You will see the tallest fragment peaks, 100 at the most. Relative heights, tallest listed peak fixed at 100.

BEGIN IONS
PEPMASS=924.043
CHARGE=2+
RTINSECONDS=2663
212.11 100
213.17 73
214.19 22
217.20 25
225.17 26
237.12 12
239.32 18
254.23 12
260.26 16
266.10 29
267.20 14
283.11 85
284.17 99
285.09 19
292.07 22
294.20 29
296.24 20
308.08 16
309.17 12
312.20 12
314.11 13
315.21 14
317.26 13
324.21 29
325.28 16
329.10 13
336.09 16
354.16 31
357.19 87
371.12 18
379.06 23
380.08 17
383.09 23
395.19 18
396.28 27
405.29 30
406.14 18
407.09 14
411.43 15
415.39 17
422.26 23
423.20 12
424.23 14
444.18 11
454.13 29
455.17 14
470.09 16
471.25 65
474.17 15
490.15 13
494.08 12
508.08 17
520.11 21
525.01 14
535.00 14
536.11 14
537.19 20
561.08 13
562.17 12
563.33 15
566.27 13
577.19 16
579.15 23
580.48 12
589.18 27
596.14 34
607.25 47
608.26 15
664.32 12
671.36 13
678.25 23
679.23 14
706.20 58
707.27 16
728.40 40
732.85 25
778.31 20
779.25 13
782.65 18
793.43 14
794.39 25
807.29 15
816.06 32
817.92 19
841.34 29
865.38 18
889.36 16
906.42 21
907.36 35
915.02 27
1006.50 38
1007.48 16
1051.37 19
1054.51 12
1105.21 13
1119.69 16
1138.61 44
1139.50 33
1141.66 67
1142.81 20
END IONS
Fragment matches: 260.26 y2 +IK, 357.19 y3 +P, 471.25 y4 +N, 671.36 y6 +TV, 728.40 y7 +G, 841.34 y8 +L, 1054.51 y10 +NV, 1141.66 y11 +S, 284.17 b3 +IVA, 383.09 b4 +V, 470.09 b5 +S, 607.25 b6 +H, 706.20 b7 +V, 793.43 b8 +S, 907.36 b9 +N, 1006.50 b10 +V, 1119.69 b11 +L, 266.10 b3-H2O, 889.36 b9-H2O, 915.02 prec-H2O(2+), 608.26 b6 iso1, 707.27 b7 iso1, 1007.48 b10 iso1, 1142.81 y11 iso1
Top candidate: IVAVSHVSNVLGTVNPIK (0.99)
Formula: C83H143N23O24
Species: Bacillus subtilis
Precursor neutral mass: 1846.071 Da
Order not fixed by the main ion series: I1-A3, T13-V14, I17-K18

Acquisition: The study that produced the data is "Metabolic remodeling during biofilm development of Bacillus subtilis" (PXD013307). The sample under study is from Bacillus subtilis subsp. subtilis NCIB 3610 = ATCC 6051 = DSM 10. The sample: strain: NCIB 3610; material: pellicle biofilm cells; time: 28 h. Protease for the digest: trypsin. MS/MS fragmentation: HCD. Fragment tolerance: 0.5 m/z.